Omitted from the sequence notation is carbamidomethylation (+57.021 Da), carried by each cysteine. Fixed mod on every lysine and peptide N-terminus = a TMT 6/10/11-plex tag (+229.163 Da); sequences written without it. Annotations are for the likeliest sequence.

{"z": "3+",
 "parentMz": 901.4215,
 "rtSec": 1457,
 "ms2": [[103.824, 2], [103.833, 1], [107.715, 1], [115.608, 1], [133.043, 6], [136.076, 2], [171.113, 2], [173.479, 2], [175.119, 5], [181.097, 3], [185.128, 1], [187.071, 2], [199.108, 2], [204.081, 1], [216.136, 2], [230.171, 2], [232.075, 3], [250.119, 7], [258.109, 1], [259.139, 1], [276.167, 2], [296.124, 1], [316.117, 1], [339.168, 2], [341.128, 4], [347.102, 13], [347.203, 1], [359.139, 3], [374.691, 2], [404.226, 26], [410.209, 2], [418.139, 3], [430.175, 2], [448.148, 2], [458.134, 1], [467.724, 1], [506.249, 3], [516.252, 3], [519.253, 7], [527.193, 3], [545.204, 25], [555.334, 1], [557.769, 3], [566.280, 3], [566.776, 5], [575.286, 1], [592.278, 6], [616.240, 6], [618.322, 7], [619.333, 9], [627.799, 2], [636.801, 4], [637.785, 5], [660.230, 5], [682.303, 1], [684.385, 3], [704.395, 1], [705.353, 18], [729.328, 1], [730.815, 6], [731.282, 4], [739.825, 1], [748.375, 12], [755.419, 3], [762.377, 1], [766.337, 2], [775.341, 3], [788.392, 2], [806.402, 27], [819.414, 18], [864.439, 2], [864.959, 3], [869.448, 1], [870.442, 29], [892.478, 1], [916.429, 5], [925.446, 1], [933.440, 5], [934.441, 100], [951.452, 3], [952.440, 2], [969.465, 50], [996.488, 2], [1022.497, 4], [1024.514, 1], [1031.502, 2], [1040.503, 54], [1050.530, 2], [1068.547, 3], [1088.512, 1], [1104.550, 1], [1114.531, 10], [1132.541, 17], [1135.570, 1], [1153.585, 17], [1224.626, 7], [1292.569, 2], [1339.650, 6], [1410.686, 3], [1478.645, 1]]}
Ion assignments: 175.119 y1 +R | 276.167 y2 +T | 347.203 y3 +A | 404.226 y4 +G | 519.253 y5 +D | 618.322 y6 +V | 705.353 y7 +S | 806.402 y8 +T | 969.465 y9 +Y | 1040.503 y10 +A | 1153.585 y11 +L | 1224.626 y12 +A | 1339.650 y13 +D | 1410.686 y14 +A | 506.249 b2 +M[Oxidation]E | 619.333 b3 +I | 748.375 b4 +E | 819.414 b5 +A | 934.441 b6 +D | 1031.502 b7 +P | 1132.541 b8 +T | 1292.569 b9 +C | 1478.645 b11 +AD | 259.139 y2-NH3 | 788.392 y8-H2O | 951.452 y9-H2O | 952.440 y9-NH3 | 1022.497 y10-H2O | 1135.570 y11-H2O | 555.334 b3-CH4SO | 755.419 b5-CH4SO | 870.442 b6-CH4SO | 916.429 b6-H2O | 1068.547 b8-CH4SO | 1114.531 b8-H2O | 1104.550 a8 | 171.113 internal PT-CO | 181.097 internal PT-H2O | 185.128 internal AL | 187.071 internal AD | 199.108 internal PT | 204.081 internal CA-CO | 232.075 internal CA | 258.109 internal ADA | 316.117 internal EAD | 341.128 internal PTC-H2O | 347.102 internal CAD | 359.139 internal PTC | 418.139 internal CADA | 430.175 internal PTCA | 448.148 internal TCAD | 545.204 internal PTCAD | 616.240 internal PTCADA | 133.043 imm. C(cam) | 136.076 imm. Y | 230.171 whole tag
Rank 1: M[Oxidation]EIEADPTCADALAYTSVDGATR [firm, 99%]
Modifications: oxidation on M1
Chemical formula: C109[13C]4H181N28[15N]O43S2
Theoretical neutral mass: 2701.2414 Da
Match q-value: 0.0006
Stretches of unproven order: M1-E2

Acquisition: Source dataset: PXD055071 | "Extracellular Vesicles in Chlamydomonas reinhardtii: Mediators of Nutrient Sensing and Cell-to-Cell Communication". The sample under study is from Chlamydomonas reinhardtii. The study examines extracellular vesicles released by the green microalga Chlamydomonas reinhardtii at different growth stages and under nitrogen depletion. EV proteomes were compared across logarithmic growth, nitrogen depletion and plateau (stationary) stage cultures, each in triplicate. Enzyme: trypsin. Mass spectrometer Orbitrap Fusion, fragmentation HCD.